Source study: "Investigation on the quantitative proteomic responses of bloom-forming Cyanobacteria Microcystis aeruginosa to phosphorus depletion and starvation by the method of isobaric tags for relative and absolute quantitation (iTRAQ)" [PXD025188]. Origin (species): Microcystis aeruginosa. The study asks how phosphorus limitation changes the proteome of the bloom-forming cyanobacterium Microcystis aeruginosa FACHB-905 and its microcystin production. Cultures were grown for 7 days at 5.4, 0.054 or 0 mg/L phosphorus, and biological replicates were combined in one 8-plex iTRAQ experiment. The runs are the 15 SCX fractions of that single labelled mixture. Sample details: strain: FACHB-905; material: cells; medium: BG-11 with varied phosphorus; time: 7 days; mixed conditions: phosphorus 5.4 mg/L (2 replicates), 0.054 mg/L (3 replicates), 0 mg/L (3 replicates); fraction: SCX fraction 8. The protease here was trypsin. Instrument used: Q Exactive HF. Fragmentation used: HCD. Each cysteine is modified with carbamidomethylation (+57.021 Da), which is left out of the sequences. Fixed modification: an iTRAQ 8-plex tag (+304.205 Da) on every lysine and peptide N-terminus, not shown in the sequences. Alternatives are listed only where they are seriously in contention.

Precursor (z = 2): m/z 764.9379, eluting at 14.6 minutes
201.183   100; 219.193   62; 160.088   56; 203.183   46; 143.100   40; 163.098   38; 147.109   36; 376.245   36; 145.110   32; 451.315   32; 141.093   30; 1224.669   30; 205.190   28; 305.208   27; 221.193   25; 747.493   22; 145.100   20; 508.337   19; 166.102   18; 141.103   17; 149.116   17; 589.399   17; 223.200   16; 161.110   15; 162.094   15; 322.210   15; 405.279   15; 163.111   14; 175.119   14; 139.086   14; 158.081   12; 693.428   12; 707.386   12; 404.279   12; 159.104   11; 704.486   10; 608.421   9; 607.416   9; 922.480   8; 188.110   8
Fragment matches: y1 +K = 451.315, y2 +G = 508.337, y3 +V = 607.416, b1 +A = 376.245, b4 +TTE = 707.386, b6 +TN = 922.480, y3-H2O = 589.399
Putative IDs:
- ATTETNVGK: 80%
- none of these: 20%
Observed mass: 1527.861 Da